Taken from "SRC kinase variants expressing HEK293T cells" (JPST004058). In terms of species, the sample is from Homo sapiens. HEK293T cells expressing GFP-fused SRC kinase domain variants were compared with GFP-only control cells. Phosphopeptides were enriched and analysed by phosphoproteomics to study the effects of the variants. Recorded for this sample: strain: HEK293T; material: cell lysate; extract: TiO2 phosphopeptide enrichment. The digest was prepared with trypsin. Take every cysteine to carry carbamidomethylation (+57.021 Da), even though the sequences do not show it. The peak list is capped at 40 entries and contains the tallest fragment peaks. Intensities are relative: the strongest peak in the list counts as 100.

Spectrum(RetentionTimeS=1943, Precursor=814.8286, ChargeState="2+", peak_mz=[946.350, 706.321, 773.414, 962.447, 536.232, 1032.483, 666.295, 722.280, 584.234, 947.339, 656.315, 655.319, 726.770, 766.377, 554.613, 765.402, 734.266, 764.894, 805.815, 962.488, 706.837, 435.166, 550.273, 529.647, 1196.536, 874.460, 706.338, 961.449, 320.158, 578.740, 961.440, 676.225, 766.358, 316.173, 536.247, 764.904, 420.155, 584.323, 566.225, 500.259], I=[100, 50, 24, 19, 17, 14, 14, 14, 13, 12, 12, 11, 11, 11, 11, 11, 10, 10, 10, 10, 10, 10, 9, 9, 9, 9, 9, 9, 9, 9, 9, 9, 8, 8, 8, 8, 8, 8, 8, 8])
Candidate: VSEGYFPDGVY[Phospho]CR
Estimated confidence: 0.65
Assignments: 734.266 = y5 | 946.350 = y7 | 536.232 = b5 | 805.815 = precursor-H2O^2